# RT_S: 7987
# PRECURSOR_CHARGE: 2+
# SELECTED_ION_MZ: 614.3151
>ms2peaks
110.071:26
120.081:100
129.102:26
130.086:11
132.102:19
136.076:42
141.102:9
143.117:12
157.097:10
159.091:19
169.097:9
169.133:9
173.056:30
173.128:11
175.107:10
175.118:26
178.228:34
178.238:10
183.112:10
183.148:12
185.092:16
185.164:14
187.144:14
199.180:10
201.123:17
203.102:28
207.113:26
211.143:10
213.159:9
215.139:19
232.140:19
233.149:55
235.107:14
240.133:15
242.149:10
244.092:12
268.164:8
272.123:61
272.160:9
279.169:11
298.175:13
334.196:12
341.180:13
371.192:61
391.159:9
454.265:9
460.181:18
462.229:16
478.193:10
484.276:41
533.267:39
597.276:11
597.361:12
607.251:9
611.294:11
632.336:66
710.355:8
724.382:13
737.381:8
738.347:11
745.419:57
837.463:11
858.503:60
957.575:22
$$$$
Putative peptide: FSDGAFLGVTTL (99%)
Chemical formula: C57H86N12O18; Theoretical neutral mass: 1226.6183 Da; Share of listed intensity explained: 23%; Bonds covered: 6 of 11; Protein: Chondroadherin (CHAD, O15335); Position in protein: 259-270; Species: Homo sapiens; Neutral mass: 1226.616 Da
What each peak is: [(120.081, "immonium F"), (233.149, "y2"), (207.113, "a2"), (215.139, "y2-H2O"), (132.102, "y1"), (460.181, "b5-H2O"), (235.107, "b2"), (334.196, "y3"), (244.092, "int(DGA)"), (738.347, "b7"), (478.193, "b5"), (391.159, "int(DGAF)"), (607.251, "b6-H2O")]

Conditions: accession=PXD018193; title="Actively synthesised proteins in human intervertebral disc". The analysed material came from Homo sapiens. The sample: material: annulus fibrosus; treatment: ex vivo explant culture with heavy arginine and lysine in hypoxia (1% oxygen); time: 7 days; medium: arginine- and lysine-free alpha-MEM with 10% dialysed FBS, Arg6 and Lys4. The enzyme used for digestion was trypsin. Mass spectrometer Orbitrap Fusion Lumos, fragmentation HCD.